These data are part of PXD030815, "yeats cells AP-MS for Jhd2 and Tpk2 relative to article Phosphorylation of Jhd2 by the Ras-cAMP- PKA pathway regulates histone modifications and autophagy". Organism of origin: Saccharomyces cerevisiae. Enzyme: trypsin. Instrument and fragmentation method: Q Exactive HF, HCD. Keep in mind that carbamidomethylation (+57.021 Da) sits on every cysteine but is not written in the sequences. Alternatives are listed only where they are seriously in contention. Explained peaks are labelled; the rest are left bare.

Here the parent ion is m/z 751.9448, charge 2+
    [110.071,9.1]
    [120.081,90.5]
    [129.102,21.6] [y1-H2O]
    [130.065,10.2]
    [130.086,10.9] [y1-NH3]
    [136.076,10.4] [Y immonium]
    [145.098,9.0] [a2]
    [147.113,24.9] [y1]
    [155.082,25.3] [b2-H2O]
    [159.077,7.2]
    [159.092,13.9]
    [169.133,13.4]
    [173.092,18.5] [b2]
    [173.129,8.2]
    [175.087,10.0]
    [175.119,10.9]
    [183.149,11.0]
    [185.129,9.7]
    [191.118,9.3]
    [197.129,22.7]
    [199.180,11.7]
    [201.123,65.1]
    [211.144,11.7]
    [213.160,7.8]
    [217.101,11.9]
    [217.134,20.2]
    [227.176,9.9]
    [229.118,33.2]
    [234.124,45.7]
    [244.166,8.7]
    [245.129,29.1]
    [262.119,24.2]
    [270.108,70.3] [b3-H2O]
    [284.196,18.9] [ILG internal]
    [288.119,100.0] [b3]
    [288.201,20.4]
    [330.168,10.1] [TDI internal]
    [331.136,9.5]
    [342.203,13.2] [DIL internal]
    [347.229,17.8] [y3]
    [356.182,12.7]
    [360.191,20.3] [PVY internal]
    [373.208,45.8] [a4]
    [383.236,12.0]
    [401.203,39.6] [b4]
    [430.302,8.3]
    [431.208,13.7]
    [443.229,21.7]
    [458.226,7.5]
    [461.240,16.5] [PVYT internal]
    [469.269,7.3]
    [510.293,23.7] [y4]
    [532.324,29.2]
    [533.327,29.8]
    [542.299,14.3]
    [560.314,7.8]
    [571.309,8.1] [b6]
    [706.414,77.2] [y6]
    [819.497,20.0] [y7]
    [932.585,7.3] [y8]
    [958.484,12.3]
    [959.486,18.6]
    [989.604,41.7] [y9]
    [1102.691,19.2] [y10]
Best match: ATDILGLIPVYTVK [confident, 99%]
PTMs: none | Formula: C71H119N15O20 | Explained intensity: 48% | Cleavages seen: 10 of 13 | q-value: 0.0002 | Source protein: Uncharacterized GTP-binding protein YGR210C (YGR210C, P42942) | Neutral mass: 1501.875 Da | Specificity: one end was not made by the enzyme